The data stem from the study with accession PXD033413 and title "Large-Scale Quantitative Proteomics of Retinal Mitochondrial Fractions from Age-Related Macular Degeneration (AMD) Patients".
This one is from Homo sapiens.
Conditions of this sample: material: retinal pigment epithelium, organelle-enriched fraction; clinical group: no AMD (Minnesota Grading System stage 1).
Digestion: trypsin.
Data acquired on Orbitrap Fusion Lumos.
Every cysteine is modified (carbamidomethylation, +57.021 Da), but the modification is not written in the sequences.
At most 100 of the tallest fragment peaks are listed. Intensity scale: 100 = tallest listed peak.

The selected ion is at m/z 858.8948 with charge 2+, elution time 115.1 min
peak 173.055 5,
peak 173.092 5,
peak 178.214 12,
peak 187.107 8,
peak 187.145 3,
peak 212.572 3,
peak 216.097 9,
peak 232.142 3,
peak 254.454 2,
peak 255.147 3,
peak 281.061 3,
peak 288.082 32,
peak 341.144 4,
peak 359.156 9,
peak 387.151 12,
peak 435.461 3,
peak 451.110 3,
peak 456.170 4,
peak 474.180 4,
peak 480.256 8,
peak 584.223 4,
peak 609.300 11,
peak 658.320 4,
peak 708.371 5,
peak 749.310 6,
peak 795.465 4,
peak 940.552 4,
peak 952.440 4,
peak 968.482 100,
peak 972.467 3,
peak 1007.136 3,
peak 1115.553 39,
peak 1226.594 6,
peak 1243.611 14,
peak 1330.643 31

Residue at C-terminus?
R, that is, arginine.

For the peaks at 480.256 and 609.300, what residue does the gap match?
Peak-to-peak difference 129.044; matches glutamate (E), residue mass 129.043.

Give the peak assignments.
y2 +GR: 232.142
y4 +FT: 480.256
y5 +E: 609.300
y6 +V: 708.371
y8 +PY: 968.482
y9 +F: 1115.553
y10 +Q: 1243.611
y11 +S: 1330.643
b2 +N[+0.9840]G: 173.055
b3 +D: 288.082
b4 +V: 387.151
b5 +S: 474.180
b7 +QF: 749.310
y10-17: 1226.594
b5-18: 456.170
a4: 359.156
int(VS): 187.107
int(SQ): 216.097

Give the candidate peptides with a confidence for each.
1) N[+0.9840]GDVSQFPYVEFTGR | high, 98%

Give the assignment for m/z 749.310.
The signal at m/z 749.310 corresponds to b7, namely the first 7 residues (NGDVSQF), charge 1+.

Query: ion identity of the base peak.
For m/z 968.482, the assignment is y8: the last 8 residues (PYVEFTGR), charge 1+.

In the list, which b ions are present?
b2, b3, b4, b5 and b7.

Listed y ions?
y2, y4, y5, y6, y8, y9, y10 and y11.